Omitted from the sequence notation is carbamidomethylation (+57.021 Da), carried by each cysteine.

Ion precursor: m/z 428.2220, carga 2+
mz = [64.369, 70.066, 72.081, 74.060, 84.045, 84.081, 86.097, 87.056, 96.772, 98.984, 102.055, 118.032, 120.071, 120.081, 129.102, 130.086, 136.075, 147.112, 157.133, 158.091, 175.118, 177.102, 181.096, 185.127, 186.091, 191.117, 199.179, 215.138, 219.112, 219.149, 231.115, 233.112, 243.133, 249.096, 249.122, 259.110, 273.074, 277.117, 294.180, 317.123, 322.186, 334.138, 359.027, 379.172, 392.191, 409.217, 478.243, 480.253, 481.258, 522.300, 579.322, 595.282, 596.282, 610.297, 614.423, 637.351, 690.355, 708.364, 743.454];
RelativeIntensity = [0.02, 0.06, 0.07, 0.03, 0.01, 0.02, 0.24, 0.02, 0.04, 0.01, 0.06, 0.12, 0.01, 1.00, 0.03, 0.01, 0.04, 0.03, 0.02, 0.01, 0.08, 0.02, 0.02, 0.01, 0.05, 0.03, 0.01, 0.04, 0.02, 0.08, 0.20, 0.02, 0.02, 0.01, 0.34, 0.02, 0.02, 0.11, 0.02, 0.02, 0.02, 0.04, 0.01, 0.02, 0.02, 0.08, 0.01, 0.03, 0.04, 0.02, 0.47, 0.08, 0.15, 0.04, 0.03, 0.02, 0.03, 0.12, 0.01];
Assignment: FEGLSFR (prob. 0.99)
PTMs: none | Molecular formula: C40H58N10O11 | Calculated monoisotopic mass: 854.4287 Da | Mass error: +0.9 ppm | Intensity explained: 62% | Stretches of unproven order: none
Matched peaks:
120.081: Imm-F
579.322: y5
249.122: a2
86.097: Imm-L/I
708.364: y6
277.117: b2
175.118: y1
409.217: y3
102.055: Imm-E
334.138: b3
690.355: y6-H2O
392.191: y3-NH3
322.186: y2
522.300: y4
158.091: y1-NH3
84.045: Imm-E-H2O

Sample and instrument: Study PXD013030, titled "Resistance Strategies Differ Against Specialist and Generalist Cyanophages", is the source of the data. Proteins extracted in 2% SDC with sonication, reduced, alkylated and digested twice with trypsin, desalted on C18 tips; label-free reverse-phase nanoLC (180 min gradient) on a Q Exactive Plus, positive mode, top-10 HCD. Sample details: organism: Synechococcus; treatment: cyanophage infection. Cleaved with trypsin. Fragment ions were generated by HCD.